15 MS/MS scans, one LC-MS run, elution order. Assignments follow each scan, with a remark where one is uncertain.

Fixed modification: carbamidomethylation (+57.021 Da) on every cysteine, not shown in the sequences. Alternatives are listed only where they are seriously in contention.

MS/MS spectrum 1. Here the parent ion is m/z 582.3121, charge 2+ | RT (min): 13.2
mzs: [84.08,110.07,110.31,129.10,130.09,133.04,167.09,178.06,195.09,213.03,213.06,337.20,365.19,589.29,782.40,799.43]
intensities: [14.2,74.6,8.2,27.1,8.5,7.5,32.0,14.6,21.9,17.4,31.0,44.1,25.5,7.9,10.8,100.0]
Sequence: VAGHPLAQNEK (prob. 0.60)
What each peak is: 84.08 is immonium K-NH3; 110.07 is immonium H; 129.10 is y1-H2O; 130.09 is y1-NH3; 167.09 is int GH-CO; 195.09 is int GH; 337.20 is a4; 365.19 is b4; 589.29 is y5; 782.40 is y7-NH3; 799.43 is y7

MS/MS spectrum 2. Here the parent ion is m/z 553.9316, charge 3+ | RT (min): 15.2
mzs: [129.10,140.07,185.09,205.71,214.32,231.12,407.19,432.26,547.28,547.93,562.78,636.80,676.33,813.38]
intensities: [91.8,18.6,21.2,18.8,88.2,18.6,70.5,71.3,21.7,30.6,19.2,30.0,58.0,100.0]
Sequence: QTGTMEAKHEDSGIR (prob. 0.90)
Mods: none | Precursor error: +2.9 ppm | Share of listed intensity explained: 61% | Residues the ladder does not order: Q1-T4, M5-K8, S12-R15
What each peak is: 407.19 is y7++; 432.26 is y4; 547.28 is y5; 547.93 is p-H2O+++; 562.78 is y10-NH3++; 636.80 is y11++; 676.33 is y6; 813.38 is y7

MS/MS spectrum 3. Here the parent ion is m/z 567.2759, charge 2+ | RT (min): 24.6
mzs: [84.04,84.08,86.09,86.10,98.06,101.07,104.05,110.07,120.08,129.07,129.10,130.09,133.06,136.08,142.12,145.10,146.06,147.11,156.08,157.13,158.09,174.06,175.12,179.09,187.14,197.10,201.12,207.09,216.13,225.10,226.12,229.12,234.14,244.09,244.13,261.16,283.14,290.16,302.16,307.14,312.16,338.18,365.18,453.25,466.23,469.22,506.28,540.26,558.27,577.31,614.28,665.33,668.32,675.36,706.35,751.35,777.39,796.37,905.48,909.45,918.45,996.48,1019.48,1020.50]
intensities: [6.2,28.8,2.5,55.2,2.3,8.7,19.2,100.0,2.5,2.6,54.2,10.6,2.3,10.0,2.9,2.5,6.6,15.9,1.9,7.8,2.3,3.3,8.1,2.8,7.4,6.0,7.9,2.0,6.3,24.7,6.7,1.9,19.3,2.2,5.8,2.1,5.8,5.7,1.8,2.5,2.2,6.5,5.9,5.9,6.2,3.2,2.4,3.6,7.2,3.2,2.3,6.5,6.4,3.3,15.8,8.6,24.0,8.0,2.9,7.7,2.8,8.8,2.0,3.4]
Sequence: HSLMAQTMSK (prob. 0.99)
Mods: none | Precursor error: +0.3 ppm | Share of listed intensity explained: 72% | Residues the ladder does not order: none
What each peak is: 84.04 is immonium Q-NH3; 84.08 is immonium K-NH3; 86.10 is immonium L/I; 101.07 is immonium Q; 104.05 is immonium M; 110.07 is immonium H; 129.10 is y1-H2O; 130.09 is y1-NH3; 147.11 is y1; 197.10 is a2; 201.12 is int SL; 207.09 is b2-H2O; 216.13 is y2-H2O; 225.10 is b2; 234.14 is y2; 338.18 is b3; 365.18 is y3; 466.23 is y4; 469.22 is b4; 540.26 is b5; 558.27 is p-H2O++; 665.33 is y6; 668.32 is b6; 751.35 is b7-H2O; 796.37 is y7; 909.45 is y8; 996.48 is y9

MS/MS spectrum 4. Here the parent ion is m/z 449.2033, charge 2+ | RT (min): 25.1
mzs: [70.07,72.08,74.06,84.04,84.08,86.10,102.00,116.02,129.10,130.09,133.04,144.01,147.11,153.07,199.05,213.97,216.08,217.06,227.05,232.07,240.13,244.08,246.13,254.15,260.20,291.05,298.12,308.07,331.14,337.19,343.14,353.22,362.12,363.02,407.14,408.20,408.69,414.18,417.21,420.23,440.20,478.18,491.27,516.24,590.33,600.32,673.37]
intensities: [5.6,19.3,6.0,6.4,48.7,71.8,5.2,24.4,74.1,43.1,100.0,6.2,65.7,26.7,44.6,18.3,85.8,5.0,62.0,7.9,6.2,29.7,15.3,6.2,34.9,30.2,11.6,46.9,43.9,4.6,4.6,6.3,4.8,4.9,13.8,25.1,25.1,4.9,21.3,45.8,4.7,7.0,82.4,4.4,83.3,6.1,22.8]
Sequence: CM[+15.9949]VACLK (prob. 0.99)
Mods: oxidation on M2 | Precursor error: +0.3 ppm | Share of listed intensity explained: 66% | Residues the ladder does not order: C1-M2
What each peak is: 72.08 is immonium V; 84.08 is immonium K-NH3; 86.10 is immonium L/I; 129.10 is y1-H2O; 130.09 is y1-NH3; 133.04 is a1; 147.11 is y1; 232.07 is int AC; 244.08 is b2-CH4SO; 260.20 is y2; 308.07 is b2; 331.14 is int VAC; 343.14 is b3-CH4SO; 407.14 is b3; 414.18 is b4-CH4SO; 417.21 is p-CH4SO++; 420.23 is y3; 440.20 is p-H2O++; 478.18 is b4; 491.27 is y4; 590.33 is y5; 673.37 is y6-CH4SO

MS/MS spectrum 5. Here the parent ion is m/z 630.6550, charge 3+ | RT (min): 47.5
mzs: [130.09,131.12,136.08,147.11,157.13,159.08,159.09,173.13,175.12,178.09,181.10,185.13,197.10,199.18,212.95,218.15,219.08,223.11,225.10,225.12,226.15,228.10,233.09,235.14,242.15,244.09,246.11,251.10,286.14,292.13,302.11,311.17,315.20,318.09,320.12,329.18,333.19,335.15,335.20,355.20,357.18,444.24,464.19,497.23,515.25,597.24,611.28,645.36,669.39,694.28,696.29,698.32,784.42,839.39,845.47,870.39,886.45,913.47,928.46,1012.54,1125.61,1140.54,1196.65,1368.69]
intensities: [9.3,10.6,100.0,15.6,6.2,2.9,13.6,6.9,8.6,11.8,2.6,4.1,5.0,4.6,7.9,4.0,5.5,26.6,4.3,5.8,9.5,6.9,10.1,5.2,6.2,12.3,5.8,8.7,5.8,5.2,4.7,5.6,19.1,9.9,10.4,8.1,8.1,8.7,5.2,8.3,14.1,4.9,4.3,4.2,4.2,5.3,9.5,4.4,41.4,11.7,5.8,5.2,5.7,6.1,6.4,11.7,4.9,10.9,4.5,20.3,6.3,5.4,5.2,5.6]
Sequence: YSSAIGDAIVEDPKEPAK (prob. 0.99)
Mods: none | Precursor error: +0.7 ppm | Share of listed intensity explained: 64% | Residues the ladder does not order: Y1-S2, S3-I5, G6-D7, P13-K14
What each peak is: 130.09 is y1-NH3; 136.08 is immonium Y; 147.11 is y1; 157.13 is int AI-CO; 159.08 is int SA; 185.13 is int AI; 218.15 is y2; 223.11 is a2; 226.15 is int PK; 228.10 is int SSA-H2O; 233.09 is b2-H2O; 242.15 is int AIG; 244.09 is int GDA; 246.11 is int SSA; 251.10 is b2; 286.14 is int IGD; 315.20 is y3; 320.12 is b3-H2O; 329.18 is int SAIG; 335.20 is y6++; 355.20 is int PKE; 357.18 is int AIGD; 444.24 is y4; 669.39 is y6; 784.42 is y7; 913.47 is y8; 1012.54 is y9; 1125.61 is y10; 1196.65 is y11; 1368.69 is y13

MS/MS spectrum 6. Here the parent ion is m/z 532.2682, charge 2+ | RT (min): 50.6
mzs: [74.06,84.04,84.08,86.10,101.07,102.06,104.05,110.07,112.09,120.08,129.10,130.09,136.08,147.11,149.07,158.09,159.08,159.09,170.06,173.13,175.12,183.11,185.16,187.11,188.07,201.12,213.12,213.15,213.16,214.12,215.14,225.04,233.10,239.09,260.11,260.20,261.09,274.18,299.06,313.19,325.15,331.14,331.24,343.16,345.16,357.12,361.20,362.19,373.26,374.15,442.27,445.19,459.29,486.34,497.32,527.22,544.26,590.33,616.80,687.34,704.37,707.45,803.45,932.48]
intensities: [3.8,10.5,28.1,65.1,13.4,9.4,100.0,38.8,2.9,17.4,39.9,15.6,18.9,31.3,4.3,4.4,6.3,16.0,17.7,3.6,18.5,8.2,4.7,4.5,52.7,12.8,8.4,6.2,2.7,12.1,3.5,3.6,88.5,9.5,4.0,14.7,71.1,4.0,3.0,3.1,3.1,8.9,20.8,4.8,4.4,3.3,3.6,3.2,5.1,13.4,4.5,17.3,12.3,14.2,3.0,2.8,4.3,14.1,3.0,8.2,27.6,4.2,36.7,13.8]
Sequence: MEVNMQALK (prob. 0.99)
Mods: none | Precursor error: +1.6 ppm | Share of listed intensity explained: 68% | Residues the ladder does not order: none
What each peak is: 84.04 is immonium E-H2O; 84.08 is immonium K-NH3; 86.10 is immonium L/I; 101.07 is immonium Q; 102.06 is immonium E; 104.05 is immonium M; 129.10 is y1-H2O; 130.09 is y1-NH3; 147.11 is y1; 214.12 is int VN; 233.10 is a2; 260.11 is int MQ; 260.20 is y2; 261.09 is b2; 313.19 is int QAL; 325.15 is int EVN-H2O; 331.14 is int MQA; 331.24 is y3; 343.16 is int EVN; 345.16 is int VNM; 374.15 is int NMQ; 442.27 is y4-NH3; 445.19 is int NMQA; 459.29 is y4; 590.33 is y5; 687.34 is y6-NH3; 704.37 is y6; 803.45 is y7; 932.48 is y8

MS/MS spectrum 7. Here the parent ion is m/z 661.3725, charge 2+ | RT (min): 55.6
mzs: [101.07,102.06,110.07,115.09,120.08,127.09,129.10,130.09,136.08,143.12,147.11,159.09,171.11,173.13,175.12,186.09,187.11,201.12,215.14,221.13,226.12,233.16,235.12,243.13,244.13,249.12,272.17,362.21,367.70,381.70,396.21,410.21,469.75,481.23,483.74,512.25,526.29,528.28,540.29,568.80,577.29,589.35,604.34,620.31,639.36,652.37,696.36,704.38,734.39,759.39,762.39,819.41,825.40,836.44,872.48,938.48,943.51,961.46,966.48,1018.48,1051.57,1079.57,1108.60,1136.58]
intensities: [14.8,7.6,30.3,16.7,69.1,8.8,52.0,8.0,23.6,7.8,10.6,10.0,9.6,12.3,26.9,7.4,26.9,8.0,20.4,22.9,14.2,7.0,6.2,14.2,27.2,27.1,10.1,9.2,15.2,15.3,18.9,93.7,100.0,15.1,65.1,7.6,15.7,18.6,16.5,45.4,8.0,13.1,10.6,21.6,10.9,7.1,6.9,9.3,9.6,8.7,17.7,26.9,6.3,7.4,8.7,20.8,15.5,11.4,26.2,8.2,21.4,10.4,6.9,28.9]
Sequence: TFIAIRPSGFGR (prob. 0.90)
Mods: none | Precursor error: +0.1 ppm | Share of listed intensity explained: 17% | Residues the ladder does not order: T1-F2, A4-R6, P7-G11
What each peak is: 120.08 is immonium F; 175.12 is y1; 221.13 is a2; 249.12 is b2; 362.21 is b3; 620.31 is y6; 652.37 is p-H2O++; 759.39 is y7-NH3; 872.48 is y8-NH3; 943.51 is y9-NH3

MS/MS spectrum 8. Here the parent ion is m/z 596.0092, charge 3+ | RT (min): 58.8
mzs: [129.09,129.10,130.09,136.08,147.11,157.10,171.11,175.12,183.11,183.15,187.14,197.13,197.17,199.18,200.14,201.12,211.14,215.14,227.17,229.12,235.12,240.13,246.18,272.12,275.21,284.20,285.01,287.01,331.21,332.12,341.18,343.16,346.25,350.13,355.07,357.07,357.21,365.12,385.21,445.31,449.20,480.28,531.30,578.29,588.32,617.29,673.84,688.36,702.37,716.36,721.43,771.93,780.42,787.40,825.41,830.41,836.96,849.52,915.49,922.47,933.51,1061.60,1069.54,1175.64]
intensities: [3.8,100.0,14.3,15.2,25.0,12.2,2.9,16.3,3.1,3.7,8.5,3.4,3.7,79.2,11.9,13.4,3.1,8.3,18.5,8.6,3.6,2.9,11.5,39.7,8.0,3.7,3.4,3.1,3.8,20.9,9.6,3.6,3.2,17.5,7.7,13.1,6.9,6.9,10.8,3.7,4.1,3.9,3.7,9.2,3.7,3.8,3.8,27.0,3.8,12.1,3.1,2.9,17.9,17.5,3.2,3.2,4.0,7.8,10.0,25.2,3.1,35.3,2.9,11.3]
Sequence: IIGVDLNPDKFEVAKK (prob. 0.99)
Mods: none | Precursor error: +1.2 ppm | Share of listed intensity explained: 56% | Residues the ladder does not order: D5-L6, P8-D9, F11-E12
What each peak is: 129.10 is y1-H2O; 130.09 is y1-NH3; 147.11 is y1; 199.18 is a2; 227.17 is b2; 272.12 is int GVD; 275.21 is y2; 284.20 is b3; 341.18 is int PDK; 343.16 is int DLN; 346.25 is y3; 385.21 is int IGVD; 445.31 is y4; 480.28 is b5-H2O; 531.30 is y9++; 588.32 is y10++; 617.29 is int PDKFE; 702.37 is y12++; 716.36 is int PDKFEV; 721.43 is y6; 780.42 is y14++; 836.96 is y15++; 849.52 is y7; 1061.60 is y9; 1175.64 is y10

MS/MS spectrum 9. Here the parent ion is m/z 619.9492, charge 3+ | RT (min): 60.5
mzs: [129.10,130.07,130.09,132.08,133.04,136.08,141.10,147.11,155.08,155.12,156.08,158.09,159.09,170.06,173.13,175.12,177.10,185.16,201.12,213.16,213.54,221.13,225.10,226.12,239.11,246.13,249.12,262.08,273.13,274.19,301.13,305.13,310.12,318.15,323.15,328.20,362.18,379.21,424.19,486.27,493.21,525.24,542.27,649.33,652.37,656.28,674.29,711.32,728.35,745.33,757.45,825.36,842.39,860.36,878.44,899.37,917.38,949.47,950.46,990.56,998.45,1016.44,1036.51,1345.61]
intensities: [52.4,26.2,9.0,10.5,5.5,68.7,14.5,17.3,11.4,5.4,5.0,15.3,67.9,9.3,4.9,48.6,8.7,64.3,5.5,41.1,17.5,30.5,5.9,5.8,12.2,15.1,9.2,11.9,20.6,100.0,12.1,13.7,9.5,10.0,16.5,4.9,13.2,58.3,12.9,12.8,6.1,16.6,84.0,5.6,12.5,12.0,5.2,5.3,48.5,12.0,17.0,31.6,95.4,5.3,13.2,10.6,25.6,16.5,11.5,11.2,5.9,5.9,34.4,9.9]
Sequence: GQHTSYADGVNWYGFR (prob. 0.99)
Mods: none | Precursor error: +1.5 ppm | Share of listed intensity explained: 52% | Residues the ladder does not order: G1-H3, S5-Y6, G14-F15
What each peak is: 136.08 is immonium Y; 158.09 is a2; 159.09 is immonium W; 175.12 is y1; 239.11 is int HT; 273.13 is int NW-CO; 301.13 is int NW; 305.13 is b3-H2O; 323.15 is b3; 362.18 is y3-NH3; 379.21 is y3; 424.19 is b4; 493.21 is b5-H2O; 525.24 is y4-NH3; 542.27 is y4; 656.28 is b6-H2O; 674.29 is b6; 711.32 is y5-NH3; 728.35 is y5; 745.33 is b7; 825.36 is y6-NH3; 842.39 is y6; 860.36 is b8; 899.37 is b9-H2O; 917.38 is b9; 1016.44 is b10

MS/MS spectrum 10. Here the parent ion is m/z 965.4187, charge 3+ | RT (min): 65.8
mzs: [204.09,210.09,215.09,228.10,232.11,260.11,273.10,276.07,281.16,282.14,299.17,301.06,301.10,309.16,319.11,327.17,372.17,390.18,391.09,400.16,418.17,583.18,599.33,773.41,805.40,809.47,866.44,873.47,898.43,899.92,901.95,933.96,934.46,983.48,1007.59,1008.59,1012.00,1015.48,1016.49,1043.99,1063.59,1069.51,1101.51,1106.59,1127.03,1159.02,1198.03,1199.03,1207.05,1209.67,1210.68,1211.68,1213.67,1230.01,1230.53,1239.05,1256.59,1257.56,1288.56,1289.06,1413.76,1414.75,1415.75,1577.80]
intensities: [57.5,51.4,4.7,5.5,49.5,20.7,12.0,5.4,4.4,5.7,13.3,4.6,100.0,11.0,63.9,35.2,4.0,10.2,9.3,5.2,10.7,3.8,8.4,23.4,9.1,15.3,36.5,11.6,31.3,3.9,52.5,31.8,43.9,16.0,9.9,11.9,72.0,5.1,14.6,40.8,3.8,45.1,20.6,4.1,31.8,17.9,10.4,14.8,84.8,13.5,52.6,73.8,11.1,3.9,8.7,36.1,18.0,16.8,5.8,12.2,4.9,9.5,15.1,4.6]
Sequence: GTCVCDDGYAGEYCVASRPLPM[+15.9949]MLR (prob. 0.50) or GTCVCDDGYAGEYCVASRPLPMM[+15.9949]LR (prob. 0.40)
What each peak is for the first candidate: 301.10 is b3-H2O; 319.11 is b3; 390.18 is a4; 391.09 is int CDD; 400.16 is b4-H2O; 418.17 is b4; 599.33 is y5-CH4SO; 773.41 is y13-CH4SO++; 805.40 is y13++; 809.47 is y7-CH4SO; 866.44 is y15-CH4SO++; 873.47 is y7; 898.43 is y15++; 901.95 is y16-CH4SO++; 933.96 is y16++; 934.46 is y16++ M+1; 983.48 is y17-CH4SO++; 1012.00 is y18-CH4SO++; 1015.48 is y17++; 1043.99 is y18++; 1069.51 is y19-CH4SO++; 1101.51 is y19++; 1127.03 is y20-CH4SO++; 1159.02 is y20++; 1207.05 is y21-CH4SO++; 1230.53 is y21-NH3++; 1239.05 is y21++; 1288.56 is y22++; 1289.06 is y22++ M+1

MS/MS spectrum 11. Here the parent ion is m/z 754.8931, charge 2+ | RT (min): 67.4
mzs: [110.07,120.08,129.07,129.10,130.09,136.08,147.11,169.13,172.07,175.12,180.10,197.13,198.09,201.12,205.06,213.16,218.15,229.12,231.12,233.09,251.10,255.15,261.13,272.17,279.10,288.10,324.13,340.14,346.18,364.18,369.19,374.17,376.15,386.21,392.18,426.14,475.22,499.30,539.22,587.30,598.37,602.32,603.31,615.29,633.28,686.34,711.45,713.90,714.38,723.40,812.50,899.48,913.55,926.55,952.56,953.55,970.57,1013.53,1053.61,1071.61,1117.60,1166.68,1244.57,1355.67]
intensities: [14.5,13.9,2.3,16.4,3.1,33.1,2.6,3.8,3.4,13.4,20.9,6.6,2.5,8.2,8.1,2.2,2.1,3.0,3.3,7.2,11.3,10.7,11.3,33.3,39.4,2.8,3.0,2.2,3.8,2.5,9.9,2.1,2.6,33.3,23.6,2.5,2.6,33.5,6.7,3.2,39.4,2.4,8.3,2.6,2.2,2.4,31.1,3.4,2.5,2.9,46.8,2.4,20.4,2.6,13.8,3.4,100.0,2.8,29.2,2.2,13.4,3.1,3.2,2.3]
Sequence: YDLM[+15.9949]GTTLVINPR (prob. 0.99)
Mods: oxidation on M4 | Precursor error: +0.8 ppm | Share of listed intensity explained: 78% | Residues the ladder does not order: Y1-D2
What each peak is: 136.08 is immonium Y; 175.12 is y1; 201.12 is int DL-CO; 205.06 is int M[+15.9949]G; 213.16 is int LV; 229.12 is int DL; 251.10 is a2; 255.15 is y2-NH3; 261.13 is int LM[+15.9949]; 272.17 is y2; 279.10 is b2; 364.18 is a3; 369.19 is y3-NH3; 374.17 is b3-H2O; 376.15 is int DLM[+15.9949]; 386.21 is y3; 392.18 is b3; 475.22 is b4-CH4SO; 499.30 is y4; 539.22 is b4; 598.37 is y5; 711.45 is y6; 812.50 is y7; 913.55 is y8; 952.56 is y9-H2O; 970.57 is y9; 1053.61 is y10-CH4SO; 1117.60 is y10; 1166.68 is y11-CH4SO

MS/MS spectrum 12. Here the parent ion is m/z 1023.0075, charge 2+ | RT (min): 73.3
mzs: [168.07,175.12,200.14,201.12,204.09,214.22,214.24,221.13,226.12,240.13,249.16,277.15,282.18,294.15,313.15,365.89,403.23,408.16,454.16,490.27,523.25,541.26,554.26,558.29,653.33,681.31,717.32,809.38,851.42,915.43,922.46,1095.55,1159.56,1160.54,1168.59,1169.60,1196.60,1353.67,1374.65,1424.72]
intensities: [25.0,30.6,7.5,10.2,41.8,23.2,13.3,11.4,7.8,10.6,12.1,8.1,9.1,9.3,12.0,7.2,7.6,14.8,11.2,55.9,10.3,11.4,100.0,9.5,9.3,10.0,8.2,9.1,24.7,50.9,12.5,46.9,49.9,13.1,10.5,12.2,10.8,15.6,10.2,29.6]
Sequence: ISGSVNLNTPFPTYPYM[+15.9949]K (prob. 0.90)
Mods: oxidation on M17 | Precursor error: +1.4 ppm | Share of listed intensity explained: 57% | Residues the ladder does not order: I1-S2, G3-N6, N8-T9, P10-F11, P12-T13, P15-Y16, M17-K18
What each peak is: 201.12 is b2; 240.13 is b3-H2O; 294.15 is y2; 313.15 is int NTP; 408.16 is int PYM[+15.9949]; 490.27 is y4-CH4SO; 541.26 is b6-NH3; 554.26 is y4; 558.29 is b6; 653.33 is y5-CH4SO; 717.32 is y5; 851.42 is y7-CH4SO; 915.43 is y7; 1095.55 is y9-CH4SO; 1159.56 is y9; 1196.60 is y10-CH4SO; 1374.65 is y11

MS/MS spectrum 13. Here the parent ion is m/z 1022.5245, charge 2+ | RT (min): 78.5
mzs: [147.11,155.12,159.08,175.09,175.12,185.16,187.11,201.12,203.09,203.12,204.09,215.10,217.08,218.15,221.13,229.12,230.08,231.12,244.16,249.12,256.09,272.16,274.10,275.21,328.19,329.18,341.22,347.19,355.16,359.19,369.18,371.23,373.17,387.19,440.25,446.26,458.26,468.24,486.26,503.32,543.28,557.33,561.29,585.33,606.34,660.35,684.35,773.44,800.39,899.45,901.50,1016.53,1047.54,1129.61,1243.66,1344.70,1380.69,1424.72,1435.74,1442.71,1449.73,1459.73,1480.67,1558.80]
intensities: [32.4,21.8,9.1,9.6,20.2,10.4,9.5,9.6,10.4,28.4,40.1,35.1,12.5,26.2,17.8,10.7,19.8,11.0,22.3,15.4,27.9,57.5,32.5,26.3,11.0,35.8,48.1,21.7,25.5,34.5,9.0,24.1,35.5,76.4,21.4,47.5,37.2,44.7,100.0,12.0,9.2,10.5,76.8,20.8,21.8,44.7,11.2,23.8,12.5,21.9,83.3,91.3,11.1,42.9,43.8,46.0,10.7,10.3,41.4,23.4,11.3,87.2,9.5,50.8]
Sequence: VDTGLVDTNIDGALVDVEAK (prob. 0.99)
Mods: none | Precursor error: -1.3 ppm | Share of listed intensity explained: 74% | Residues the ladder does not order: V1-D2, T3-G4, G12-A13
What each peak is: 147.11 is y1; 159.08 is int TG; 187.11 is a2; 201.12 is y2-NH3; 215.10 is b2; 217.08 is int DT; 218.15 is y2; 229.12 is int ID; 256.09 is int DTG-H2O; 272.16 is int TGL; 274.10 is int DTG; 328.19 is int LVD; 329.18 is y3-H2O; 341.22 is int GALV; 347.19 is y3; 355.16 is b4-H2O; 371.23 is int TGLV; 373.17 is b4; 387.19 is int DTGL; 446.26 is y4; 458.26 is a5; 468.24 is b5-H2O; 486.26 is b5; 543.28 is y5-H2O; 557.33 is a6; 561.29 is y5; 585.33 is b6; 660.35 is y6; 773.44 is y7; 901.50 is y9; 1016.53 is y10; 1129.61 is y11; 1243.66 is y12; 1344.70 is y13; 1442.71 is y14-NH3; 1459.73 is y14; 1558.80 is y15

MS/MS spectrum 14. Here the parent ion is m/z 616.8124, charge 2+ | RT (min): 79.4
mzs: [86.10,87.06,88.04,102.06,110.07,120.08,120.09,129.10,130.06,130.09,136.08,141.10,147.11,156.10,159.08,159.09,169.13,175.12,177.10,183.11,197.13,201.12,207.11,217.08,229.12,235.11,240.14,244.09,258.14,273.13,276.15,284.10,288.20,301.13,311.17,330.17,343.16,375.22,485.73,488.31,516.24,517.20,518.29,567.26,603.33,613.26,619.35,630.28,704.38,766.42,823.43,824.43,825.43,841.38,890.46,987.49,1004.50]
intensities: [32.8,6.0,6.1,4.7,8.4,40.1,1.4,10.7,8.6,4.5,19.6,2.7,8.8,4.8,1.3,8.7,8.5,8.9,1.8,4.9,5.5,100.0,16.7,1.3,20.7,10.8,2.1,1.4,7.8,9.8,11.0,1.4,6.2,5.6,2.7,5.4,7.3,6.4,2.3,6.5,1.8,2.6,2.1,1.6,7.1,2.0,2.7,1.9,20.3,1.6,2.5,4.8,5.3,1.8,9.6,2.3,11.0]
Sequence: DINWTDLVEK (prob. 0.99)
Mods: none | Precursor error: +1.4 ppm | Share of listed intensity explained: 63% | Residues the ladder does not order: D1-I2
What each peak is: 86.10 is immonium L/I; 87.06 is immonium N; 88.04 is a1; 102.06 is immonium E; 129.10 is y1-H2O; 130.09 is y1-NH3; 147.11 is y1; 159.09 is immonium W; 201.12 is a2; 217.08 is int TD; 229.12 is b2; 258.14 is y2-H2O; 273.13 is int NW-CO; 276.15 is y2; 301.13 is int NW; 330.17 is int TDL; 343.16 is b3; 375.22 is y3; 488.31 is y4; 516.24 is int WTDL; 517.20 is int NWTD; 603.33 is y5; 613.26 is b5-NH3; 630.28 is b5; 704.38 is y6; 890.46 is y7; 1004.50 is y8

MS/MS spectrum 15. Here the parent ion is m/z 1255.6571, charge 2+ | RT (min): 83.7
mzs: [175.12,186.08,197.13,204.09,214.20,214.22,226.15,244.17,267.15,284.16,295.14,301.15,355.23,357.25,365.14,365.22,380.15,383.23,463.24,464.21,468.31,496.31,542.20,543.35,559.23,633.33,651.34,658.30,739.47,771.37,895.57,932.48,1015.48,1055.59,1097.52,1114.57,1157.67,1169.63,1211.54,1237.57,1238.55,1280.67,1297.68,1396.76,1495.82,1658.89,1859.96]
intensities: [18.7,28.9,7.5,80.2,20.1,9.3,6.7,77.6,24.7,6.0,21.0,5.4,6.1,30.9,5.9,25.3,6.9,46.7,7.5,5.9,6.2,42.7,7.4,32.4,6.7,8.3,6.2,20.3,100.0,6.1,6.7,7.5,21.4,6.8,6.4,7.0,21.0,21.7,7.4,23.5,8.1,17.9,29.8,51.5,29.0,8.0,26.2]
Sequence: FFLGSVSNYVVQNCGVPVSVIPK (prob. 0.99)
Mods: only the fixed ones | Precursor error: -1.7 ppm | Share of listed intensity explained: 67% | Residues the ladder does not order: L3-V6, S7-N8, G15-V16, P17-V18, S19-V20, P22-K23
What each peak is: 197.13 is int VP; 226.15 is y2-H2O; 244.17 is y2; 267.15 is a2; 284.16 is int PVS; 295.14 is b2; 301.15 is int VSN; 357.25 is y3; 383.23 is int VPVS; 464.21 is int VSNY; 496.31 is int PVSVI; 543.35 is y5; 633.33 is b6-H2O; 651.34 is b6; 739.47 is y7; 895.57 is y9; 1015.48 is b9; 1055.59 is y10; 1097.52 is b10-NH3; 1114.57 is b10; 1169.63 is y11; 1280.67 is y12-NH3; 1297.68 is y12; 1396.76 is y13; 1495.82 is y14; 1658.89 is y15; 1859.96 is y17

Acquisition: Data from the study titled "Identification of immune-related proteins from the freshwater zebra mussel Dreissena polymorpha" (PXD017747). In terms of species, the sample is from Dreissena polymorpha. Protein cleavage by trypsin. Source instrument: Q Exactive HF.